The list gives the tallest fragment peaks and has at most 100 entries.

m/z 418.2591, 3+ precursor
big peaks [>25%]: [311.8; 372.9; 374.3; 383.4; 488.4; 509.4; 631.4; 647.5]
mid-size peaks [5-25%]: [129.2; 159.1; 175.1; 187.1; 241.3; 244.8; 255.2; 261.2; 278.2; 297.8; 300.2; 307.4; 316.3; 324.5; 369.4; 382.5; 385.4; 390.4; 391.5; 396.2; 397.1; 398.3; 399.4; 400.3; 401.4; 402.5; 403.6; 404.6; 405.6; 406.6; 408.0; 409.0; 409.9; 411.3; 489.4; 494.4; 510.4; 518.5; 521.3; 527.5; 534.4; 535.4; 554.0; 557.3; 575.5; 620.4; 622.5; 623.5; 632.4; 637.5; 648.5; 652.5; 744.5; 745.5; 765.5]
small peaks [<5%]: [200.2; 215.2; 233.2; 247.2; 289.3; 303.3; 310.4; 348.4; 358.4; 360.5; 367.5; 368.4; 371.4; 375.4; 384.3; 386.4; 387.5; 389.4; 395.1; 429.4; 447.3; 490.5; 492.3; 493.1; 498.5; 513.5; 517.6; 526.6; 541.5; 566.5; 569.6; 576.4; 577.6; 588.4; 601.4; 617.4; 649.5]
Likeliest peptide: AKPVLLE[Methyl]PIMK
Conf.: good, 90%
Competing matches: none close
Mods: methylation on E7 | Formula: C59H105N13O14S | Calculated mass: 1251.7625 Da | Precursor error: -5.6 ppm | Matched intensity: 54% | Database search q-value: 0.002 | Observed mass: 1251.755 Da | Stretches of unproven order: A1-K2, P3-V4, P8-I9
Identified fragments: 488.4 -> y4 | 383.4 -> b7²⁺ | 631.4 -> y5 | 372.9 -> y6²⁺ | 509.4 -> b5 | 311.8 -> b6²⁺ | 374.3 -> b7-H2O²⁺ or y3-NH3 | 244.8 -> y4²⁺ | 744.5 -> y6 | 489.4 -> y4 isotope | 527.5 -> y9²⁺ | 632.4 -> y5 isotope | 622.5 -> b6 | 255.2 -> b5²⁺ | 510.4 -> b5 isotope | 396.2 -> b4 | 554.0 -> b10²⁺ | 518.5 -> y9-H2O²⁺ | 765.5 -> b7 | 307.4 -> y5-H2O²⁺ | 745.5 -> y6 isotope | 278.2 -> y2 | 623.5 -> b6 isotope | 200.2 -> b2

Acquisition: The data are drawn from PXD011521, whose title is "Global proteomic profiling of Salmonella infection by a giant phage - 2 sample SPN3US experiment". For digestion, trypsin was used. What were the spectra measured on? LTQ Orbitrap Velos. Fragment masses are of low resolution, good to about 0.5 m/z.